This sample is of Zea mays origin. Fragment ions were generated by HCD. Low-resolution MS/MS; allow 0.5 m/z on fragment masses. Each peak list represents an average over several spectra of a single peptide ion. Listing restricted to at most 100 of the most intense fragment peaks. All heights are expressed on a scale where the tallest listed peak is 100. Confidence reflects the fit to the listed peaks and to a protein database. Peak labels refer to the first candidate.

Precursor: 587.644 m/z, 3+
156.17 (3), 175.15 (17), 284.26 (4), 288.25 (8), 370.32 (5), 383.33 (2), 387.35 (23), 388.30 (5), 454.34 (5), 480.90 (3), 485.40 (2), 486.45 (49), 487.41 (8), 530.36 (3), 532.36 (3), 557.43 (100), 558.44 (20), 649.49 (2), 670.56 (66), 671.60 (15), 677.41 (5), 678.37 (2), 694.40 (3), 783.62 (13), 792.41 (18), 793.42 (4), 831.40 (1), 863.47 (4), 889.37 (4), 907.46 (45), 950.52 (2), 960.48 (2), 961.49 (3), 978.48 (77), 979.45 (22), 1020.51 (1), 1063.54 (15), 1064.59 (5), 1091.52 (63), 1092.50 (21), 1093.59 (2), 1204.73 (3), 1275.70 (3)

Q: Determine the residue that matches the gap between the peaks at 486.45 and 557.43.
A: A gap of 70.98 fits alanine (A), residue mass 71.04.

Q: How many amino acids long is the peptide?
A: It contains 15 residues.

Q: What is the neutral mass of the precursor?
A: That works out to 1759.910 Da: (m/z − 1.00728) × 3.

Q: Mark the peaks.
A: 175.15 y1 +R, 288.25 y2 +I, 387.35 y3 +V, 486.45 y4 +V, 557.43 y5 +A, 670.56 y6 +L, 783.62 y7 +L, 530.36 b4, 677.41 b5 +F, 792.41 b6 +D, 907.46 b7 +D, 454.34 b7++, 978.48 b8 +A, 1091.52 b9 +L, 1204.73 b10 +L, 1275.70 b11 +A, 370.32 y3-NH3, 889.37 b7-H2O, 960.48 b8-H2O, 961.49 b8-NH3, 480.90 b8-H2O++, 1063.54 a9, 388.30 y3 iso1, 487.41 y4 iso1, 558.44 y5 iso1, 671.60 y6 iso1, 678.37 b5 iso1, 793.42 b6 iso1, 979.45 b8 iso1, 1092.50 b9 iso1

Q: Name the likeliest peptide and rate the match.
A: DEREFDDALLAVVIR
Posterior probability: 0.99

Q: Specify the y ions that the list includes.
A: y1, y2, y3, y4, y5, y6 and y7.

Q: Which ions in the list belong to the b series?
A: b4, b5, b6, b7, b8, b9, b10 and b11.